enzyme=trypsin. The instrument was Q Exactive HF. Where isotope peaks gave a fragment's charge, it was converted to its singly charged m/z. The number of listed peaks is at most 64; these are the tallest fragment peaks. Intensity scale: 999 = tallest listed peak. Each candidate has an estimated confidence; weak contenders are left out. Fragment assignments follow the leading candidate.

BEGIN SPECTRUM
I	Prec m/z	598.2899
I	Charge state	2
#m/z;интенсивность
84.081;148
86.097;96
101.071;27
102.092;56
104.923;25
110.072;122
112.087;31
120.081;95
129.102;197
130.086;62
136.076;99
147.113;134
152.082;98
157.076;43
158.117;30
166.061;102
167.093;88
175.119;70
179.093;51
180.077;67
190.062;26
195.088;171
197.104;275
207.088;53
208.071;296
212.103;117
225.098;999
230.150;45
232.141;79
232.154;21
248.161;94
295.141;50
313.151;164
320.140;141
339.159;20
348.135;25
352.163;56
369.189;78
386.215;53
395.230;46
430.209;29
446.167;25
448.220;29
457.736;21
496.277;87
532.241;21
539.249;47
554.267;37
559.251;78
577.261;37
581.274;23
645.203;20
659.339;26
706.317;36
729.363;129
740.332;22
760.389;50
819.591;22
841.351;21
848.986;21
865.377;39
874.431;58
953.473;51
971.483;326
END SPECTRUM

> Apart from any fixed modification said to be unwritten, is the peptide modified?
No reportable modification.

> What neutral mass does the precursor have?
1194.565 Da; that is (m/z − 1.00728) times 2.

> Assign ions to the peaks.
147.113,y1
248.161,y2
395.230,y3
496.277,y4
659.339,y5
760.389,y6
874.431,y7
971.483,y8
225.098,b2
129.102,y1-H2O
130.086,y1-NH3
230.150,y2-H2O
953.473,y8-H2O
207.088,b2-H2O
197.104,a2
212.103,PN internal
295.141,PNT-H2O internal
313.151,PNT internal
577.261,PNTYT internal
84.081,Imm-K-NH3
110.072,Imm-H
120.081,Imm-F
136.076,Imm-Y

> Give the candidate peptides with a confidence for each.
SHPNTYTFTK [0.99]

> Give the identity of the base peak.
The ion observed at m/z 225.098 is b2. It represents the first 2 residues (SH), charge 1+.

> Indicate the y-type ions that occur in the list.
y1, y2, y3, y4, y5, y6, y7 and y8.

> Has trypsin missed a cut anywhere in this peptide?
No missed sites.

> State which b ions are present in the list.
b2.